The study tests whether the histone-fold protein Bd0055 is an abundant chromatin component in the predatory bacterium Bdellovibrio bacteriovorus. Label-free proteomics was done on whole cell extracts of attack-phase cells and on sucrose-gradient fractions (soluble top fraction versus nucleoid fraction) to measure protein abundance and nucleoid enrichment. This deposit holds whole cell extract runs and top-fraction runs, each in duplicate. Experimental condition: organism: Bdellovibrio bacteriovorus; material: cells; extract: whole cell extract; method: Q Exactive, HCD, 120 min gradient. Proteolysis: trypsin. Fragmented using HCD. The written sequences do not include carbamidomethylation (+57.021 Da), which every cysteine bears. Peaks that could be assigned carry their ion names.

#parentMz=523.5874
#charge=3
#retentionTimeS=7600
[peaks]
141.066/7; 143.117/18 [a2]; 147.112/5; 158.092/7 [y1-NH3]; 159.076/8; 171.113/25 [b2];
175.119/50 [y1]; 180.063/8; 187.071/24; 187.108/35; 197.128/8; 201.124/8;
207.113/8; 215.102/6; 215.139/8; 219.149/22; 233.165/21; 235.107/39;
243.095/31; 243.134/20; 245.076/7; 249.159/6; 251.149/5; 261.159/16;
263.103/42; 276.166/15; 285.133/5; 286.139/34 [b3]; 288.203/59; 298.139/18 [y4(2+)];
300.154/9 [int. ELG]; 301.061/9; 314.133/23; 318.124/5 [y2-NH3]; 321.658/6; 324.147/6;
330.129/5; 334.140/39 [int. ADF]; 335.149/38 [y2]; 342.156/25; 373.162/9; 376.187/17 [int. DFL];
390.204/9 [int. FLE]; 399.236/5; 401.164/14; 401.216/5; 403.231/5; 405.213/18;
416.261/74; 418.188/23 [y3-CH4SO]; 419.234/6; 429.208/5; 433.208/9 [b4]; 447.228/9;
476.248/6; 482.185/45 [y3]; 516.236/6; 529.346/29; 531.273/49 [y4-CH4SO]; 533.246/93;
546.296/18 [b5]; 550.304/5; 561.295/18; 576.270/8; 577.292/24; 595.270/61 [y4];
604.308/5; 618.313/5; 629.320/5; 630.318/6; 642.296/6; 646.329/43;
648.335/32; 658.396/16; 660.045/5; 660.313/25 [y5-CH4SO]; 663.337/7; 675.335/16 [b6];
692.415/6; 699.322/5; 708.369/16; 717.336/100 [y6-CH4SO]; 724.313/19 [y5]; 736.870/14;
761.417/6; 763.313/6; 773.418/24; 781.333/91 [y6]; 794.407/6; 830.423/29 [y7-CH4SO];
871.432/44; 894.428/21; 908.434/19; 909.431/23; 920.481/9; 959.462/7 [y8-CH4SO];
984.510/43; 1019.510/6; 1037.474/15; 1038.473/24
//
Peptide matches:
  VADFLELGELM(+15.99)CR (50%)
  VADFIELGELM(+15.99)CR (50%)
Precursor neutral mass: 1567.740 Da
Further peaks fit a co-eluting peptide: DVDAFEELATAETR (3+), giving 215.102 = b2, 276.166 = y2, 330.129 = b3, 401.164 = b4, 405.213 = y3, 476.248 = y4, 577.292 = y5, 648.335 = y6, 761.417 = y7